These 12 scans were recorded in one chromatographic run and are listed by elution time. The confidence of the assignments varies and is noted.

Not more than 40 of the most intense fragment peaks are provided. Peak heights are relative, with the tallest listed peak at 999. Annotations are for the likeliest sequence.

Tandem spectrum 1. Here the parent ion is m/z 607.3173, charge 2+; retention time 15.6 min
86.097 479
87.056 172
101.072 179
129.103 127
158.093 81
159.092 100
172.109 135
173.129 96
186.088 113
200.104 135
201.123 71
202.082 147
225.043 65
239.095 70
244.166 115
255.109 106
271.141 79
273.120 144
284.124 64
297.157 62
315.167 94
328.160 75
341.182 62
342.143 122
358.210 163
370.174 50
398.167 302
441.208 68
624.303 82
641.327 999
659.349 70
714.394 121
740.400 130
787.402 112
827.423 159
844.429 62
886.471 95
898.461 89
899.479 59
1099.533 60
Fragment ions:
* 244.166 = y2 +PK
* 358.210 = y3 +N
* 641.327 = y6 +PGE
* 740.400 = y7 +V
* 827.423 = y8 +S
* 898.461 = y9 +A
* 1099.533 = y11 +SN
* 201.123 = b2 +IS
* 315.167 = b3 +N
* 129.103 = y1-H2O
* 341.182 = y3-NH3
* 624.303 = y6-NH3
* 297.157 = b3-H2O
* 173.129 = a2
* 158.093 = internal NA-CO
* 186.088 = internal NA
* 202.082 = internal SN
* 255.109 = internal SNA-H2O
* 273.120 = internal SNA
* 284.124 = internal PGE
* 398.167 = internal PGEN
* 86.097 = imm(L/I)
* 87.056 = imm(N)
Potential peptides:
1. ISNASVPGENPK with an M+1 precursor | 99%

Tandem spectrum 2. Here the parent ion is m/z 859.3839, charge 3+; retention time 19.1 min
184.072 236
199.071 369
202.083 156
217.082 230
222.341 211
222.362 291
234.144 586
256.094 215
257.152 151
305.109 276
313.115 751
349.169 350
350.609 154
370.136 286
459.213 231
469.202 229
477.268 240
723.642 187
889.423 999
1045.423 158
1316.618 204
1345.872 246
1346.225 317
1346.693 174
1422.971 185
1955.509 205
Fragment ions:
* 234.144 = y2 +SK
* 349.169 = y3 +D
* 477.268 = y4 +K
* 889.423 = y8
* 1316.618 = y12
* 202.083 = b3 +GGS
* 184.072 = b3-H2O
* 313.115 = b4-H2O
* 370.136 = b5-H2O
* 469.202 = b6-H2O
* 199.071 = internal SE-H2O
* 217.082 = internal SE
Potential peptides:
1. GGSEGVDEGEAVGDVGRDPEADKDSK with an M+1 precursor | 60%
2. something else | 40%

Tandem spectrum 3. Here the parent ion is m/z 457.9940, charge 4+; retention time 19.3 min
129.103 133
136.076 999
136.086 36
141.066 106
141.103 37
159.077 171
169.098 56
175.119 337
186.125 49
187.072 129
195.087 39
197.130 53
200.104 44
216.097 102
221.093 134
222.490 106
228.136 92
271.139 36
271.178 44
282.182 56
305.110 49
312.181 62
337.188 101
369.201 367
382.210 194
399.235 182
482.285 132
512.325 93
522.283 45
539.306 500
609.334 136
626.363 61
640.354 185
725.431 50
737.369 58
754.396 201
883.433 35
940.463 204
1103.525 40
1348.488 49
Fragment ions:
* 175.119 = y1 +R
* 312.181 = y2 +H
* 369.201 = y3 +G
* 482.285 = y4 +L
* 539.306 = y5 +G
* 640.354 = y6 +T
* 754.396 = y7 +N
* 883.433 = y8 +E
* 940.463 = y9 +G
* 1103.525 = y10 +Y
* 271.178 = b3 +KAA
* 399.235 = b4 +Q
* 512.325 = b5 +L
* 626.363 = b6 +N
* 725.431 = b7 +V
* 522.283 = y5-NH3
* 737.369 = y7-NH3
* 382.210 = b4-NH3
* 609.334 = b6-NH3
* 141.066 = internal TG-H2O
* 159.077 = internal TG
* 187.072 = internal GE
* 195.087 = internal GH
* 200.104 = internal AQ
* 216.097 = internal NT
* 221.093 = internal YG
* 228.136 = internal LN
* 271.139 = internal AAQ
* 136.076 = imm(Y)
Potential peptides:
1. KAAQLNVYGENTGLGHR with an M+1 precursor | 99%

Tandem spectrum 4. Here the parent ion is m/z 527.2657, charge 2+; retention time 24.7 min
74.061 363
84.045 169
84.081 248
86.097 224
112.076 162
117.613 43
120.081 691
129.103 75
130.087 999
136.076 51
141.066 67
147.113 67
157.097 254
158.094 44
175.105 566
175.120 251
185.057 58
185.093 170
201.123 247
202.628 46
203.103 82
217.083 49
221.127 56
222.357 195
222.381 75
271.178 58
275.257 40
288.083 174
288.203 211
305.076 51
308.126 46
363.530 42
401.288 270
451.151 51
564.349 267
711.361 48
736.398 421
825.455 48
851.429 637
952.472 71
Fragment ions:
* 175.120 = y1 +R
* 288.203 = y2 +L
* 401.288 = y3 +L
* 564.349 = y4 +Y
* 736.398 = y5 +D[+57.0215]
* 851.429 = y6 +D
* 952.472 = y7 +T
* 203.103 = b2 +TT
* 158.094 = y1-NH3
* 271.178 = y2-NH3
* 185.093 = b2-H2O
* 74.061 = a1
* 175.105 = a2
* 217.083 = internal TD
* 288.083 = internal DD[+57.0215]
* 86.097 = imm(L/I)
* 136.076 = imm(Y)
Potential peptides:
1. TTDD[+57.0215]YLLR | 75%
2. something else | 25%

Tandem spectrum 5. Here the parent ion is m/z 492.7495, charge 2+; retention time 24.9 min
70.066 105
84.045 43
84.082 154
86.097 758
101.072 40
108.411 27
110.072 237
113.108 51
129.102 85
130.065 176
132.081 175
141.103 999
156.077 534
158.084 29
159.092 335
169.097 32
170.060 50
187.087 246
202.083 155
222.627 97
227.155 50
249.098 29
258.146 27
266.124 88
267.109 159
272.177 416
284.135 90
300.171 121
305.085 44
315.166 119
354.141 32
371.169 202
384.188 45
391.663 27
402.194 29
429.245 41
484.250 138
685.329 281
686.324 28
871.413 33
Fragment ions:
* 156.077 = y1 +H
* 284.135 = y2 +Q
* 371.169 = y3 +S
* 484.250 = y4 +L
* 685.329 = y6 +SN
* 871.413 = y7 +W
* 300.171 = b2 +LW
* 266.124 = y2-H2O
* 267.109 = y2-NH3
* 354.141 = y3-NH3
* 272.177 = a2
* 202.083 = internal SN
* 315.166 = internal SNL
* 84.045 = imm(Q-NH3)
* 86.097 = imm(L/I)
* 101.072 = imm(Q)
* 110.072 = imm(H)
* 159.092 = imm(W)
Potential peptides:
1. LWSNLSQH | 99%

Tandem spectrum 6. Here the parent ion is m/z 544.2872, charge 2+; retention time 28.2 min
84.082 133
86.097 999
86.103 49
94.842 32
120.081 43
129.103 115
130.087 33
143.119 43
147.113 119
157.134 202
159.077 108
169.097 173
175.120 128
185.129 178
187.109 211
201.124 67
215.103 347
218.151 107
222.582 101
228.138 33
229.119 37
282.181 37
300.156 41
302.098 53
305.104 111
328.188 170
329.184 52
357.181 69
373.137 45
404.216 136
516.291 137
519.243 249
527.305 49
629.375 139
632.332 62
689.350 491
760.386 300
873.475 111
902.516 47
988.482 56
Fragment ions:
* 147.113 = y1 +K
* 218.151 = y2 +A
* 404.216 = y3 +E[+57.0215]
* 519.243 = y4 +D
* 632.332 = y5 +I
* 689.350 = y6 +G
* 760.386 = y7 +A
* 873.475 = y8 +L
* 215.103 = b2 +VD
* 328.188 = b3 +L
* 129.103 = y1-H2O
* 130.087 = y1-NH3
* 201.124 = y2-NH3
* 187.109 = a2
* 157.134 = internal LA-CO
* 185.129 = internal LA
* 229.119 = internal DL
* 300.156 = internal DLA
* 302.098 = internal DE[+57.0215]
* 357.181 = internal DLAG
* 373.137 = internal DE[+57.0215]A
* 84.082 = imm(K-NH3)
* 86.097 = imm(L/I)
Potential peptides:
1. VDLAGIDE[+57.0215]AK | 55%
2. VDLAGID[+57.0215]EAK | 20%
3. something else | 25%

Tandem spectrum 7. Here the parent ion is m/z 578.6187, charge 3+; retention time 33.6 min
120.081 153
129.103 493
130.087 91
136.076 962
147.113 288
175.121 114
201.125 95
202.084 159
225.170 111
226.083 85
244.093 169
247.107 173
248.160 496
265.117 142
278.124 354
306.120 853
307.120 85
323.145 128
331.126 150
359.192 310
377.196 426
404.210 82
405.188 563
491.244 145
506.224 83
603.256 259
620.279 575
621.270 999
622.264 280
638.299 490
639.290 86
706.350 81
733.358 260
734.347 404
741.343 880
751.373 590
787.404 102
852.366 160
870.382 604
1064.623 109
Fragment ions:
* 147.113 = y1 +K
* 248.160 = y2 +T
* 491.244 = y4 +NE
* 741.343 = y6 +YS
* 870.382 = y7 +E
* 706.350 = y12(2+)
* 323.145 = b2 +QH[+57.0215]
* 751.373 = b6
* 129.103 = y1-H2O
* 130.087 = y1-NH3
* 359.192 = y3-H2O
* 852.366 = y7-H2O
* 306.120 = b2-NH3
* 404.210 = b3-H2O
* 405.188 = b3-NH3
* 620.279 = b5-H2O
* 621.270 = b5-NH3
* 733.358 = b6-H2O
* 734.347 = b6-NH3
* 201.125 = internal VT
* 202.084 = internal SN
* 226.083 = internal NE-H2O
* 244.093 = internal NE
* 331.126 = internal SNE
* 136.076 = imm(Y)
Potential peptides:
1. QH[+57.0215]VTDLLEYSNETK | 65%
2. [+57.0215]-QHVTDLLEYSNETK | 10%
3. something else | 25%

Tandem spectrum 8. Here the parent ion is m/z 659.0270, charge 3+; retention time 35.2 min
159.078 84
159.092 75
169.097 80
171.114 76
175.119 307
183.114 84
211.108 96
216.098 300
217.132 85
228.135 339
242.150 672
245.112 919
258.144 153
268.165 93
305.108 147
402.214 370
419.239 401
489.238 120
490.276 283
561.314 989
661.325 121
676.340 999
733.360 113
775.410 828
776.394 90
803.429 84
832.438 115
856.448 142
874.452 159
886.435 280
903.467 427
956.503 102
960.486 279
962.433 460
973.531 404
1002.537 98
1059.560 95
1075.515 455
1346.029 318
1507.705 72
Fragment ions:
* 175.119 = y1 +R
* 419.239 = y3 +PF
* 490.276 = y4 +A
* 561.314 = y5 +A
* 676.340 = y6 +D
* 775.410 = y7 +V
* 903.467 = y8 +Q
* 1002.537 = y9 +V
* 216.098 = b2 +TN
* 803.429 = b7
* 402.214 = b7(2+)
* 874.452 = b8 +A
* 973.531 = b9 +V
* 886.435 = y8-NH3
* 856.448 = b8-H2O
* 956.503 = b9-NH3
* 159.078 = internal SA
* 169.097 = internal AP
* 171.114 = internal AV
* 228.135 = internal VQ
* 258.144 = internal SAV
Potential peptides:
1. TNTLTK[+57.0215]SAVVQVDAAPFR | 50%
2. [+57.0215]-TNTLTKSAVVQVDAAPFR | 20%
3. something else | 30%

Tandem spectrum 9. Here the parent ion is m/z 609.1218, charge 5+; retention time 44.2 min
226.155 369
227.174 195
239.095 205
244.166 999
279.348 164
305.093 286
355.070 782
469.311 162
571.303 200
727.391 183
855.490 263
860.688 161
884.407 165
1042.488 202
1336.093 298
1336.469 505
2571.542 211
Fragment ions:
* 244.166 = y2 +PK
* 469.311 = y4 +PK
* 727.391 = y6 +EE
* 855.490 = y7 +K
* 227.174 = b2 +II
* 226.155 = y2-H2O
Potential peptides:
1. IINDEKAELEIGQEEDLFVKEEPKPK with an M+1 precursor | 50%
2. IIN[+0.9840]DEKAELEIGQEEDLFVKEEPKPK | 5%
3. something else | 45%

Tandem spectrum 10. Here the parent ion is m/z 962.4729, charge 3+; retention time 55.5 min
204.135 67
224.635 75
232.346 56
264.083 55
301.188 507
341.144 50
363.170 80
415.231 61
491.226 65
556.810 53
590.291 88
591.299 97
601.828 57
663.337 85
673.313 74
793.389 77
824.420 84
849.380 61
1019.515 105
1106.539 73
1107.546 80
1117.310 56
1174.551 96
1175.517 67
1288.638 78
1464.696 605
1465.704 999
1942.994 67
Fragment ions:
* 415.231 = y7(2+)
* 673.313 = b6
* 1106.539 = b20(2+)
Potential peptides:
1. MDEALLHSETGAGDLESIWRGIQAER with an M+1 precursor | 60%
2. something else | 40%

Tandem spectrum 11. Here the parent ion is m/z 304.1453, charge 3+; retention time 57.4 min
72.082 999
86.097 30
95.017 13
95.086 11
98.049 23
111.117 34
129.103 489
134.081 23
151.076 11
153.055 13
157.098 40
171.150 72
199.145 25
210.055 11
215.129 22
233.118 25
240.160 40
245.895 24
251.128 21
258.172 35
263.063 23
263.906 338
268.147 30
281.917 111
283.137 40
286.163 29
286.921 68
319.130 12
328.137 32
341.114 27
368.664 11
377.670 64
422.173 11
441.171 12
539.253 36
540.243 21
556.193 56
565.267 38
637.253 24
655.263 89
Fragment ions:
* 233.118 = y2 +DV
* 556.193 = y5 +D[+37.9469]GL
* 655.263 = y6 +V
* 157.098 = b2 +GV
* 637.253 = y6-H2O
* 129.103 = a2
* 171.150 = internal VV-CO
* 199.145 = internal VV
* 72.082 = imm(V)
* 86.097 = imm(L/I)
Potential peptides:
1. GVVVDGLDV and a calcium ion in place of two protons (+37.947 Da), position not fixed by the fragments | 25%
2. something else | 75%

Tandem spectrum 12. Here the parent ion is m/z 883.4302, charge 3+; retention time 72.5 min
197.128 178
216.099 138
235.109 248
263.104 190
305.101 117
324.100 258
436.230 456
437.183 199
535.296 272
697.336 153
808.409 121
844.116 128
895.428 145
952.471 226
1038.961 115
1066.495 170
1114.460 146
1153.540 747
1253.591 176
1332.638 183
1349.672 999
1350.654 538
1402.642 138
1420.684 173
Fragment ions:
* 436.230 = y3 +FNR
* 535.296 = y4 +V
* 808.409 = y6 +C[+57.0215]I
* 895.428 = y7 +S
* 952.471 = y8 +G
* 1066.495 = y9 +N
* 1153.540 = y10 +S
* 1349.672 = y12 +PV
* 1420.684 = y13 +A
* 324.100 = b2 +YC[+57.0215]
* 437.183 = b3 +L
* 697.336 = b5 +FL
* 1332.638 = y12-NH3
* 197.128 = internal PV
* 216.099 = internal SQ
Potential peptides:
1. YC[+57.0215]LFLSQSDIAPVSNGSC[+57.0215]IVFNR with an M+1 precursor | 98%

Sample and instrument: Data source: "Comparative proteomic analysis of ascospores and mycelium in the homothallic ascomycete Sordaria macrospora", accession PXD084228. Species of origin: Sordaria macrospora. Mycelium (liquid SWG, 4 days) or ascospores (solid SWG, 9-12 days) ground in liquid nitrogen, lysed; 12% SDS-PAGE lanes cut into 6 slices, in-gel digestion, C18 STAGE tips; nanoLC C18 on Q Exactive HF, data-dependent top-10 HCD. Sample conditions: genotype: wild type; medium: SWG medium. Digestion enzyme: trypsin. MS/MS on Q Exactive HF, fragmentation by HCD.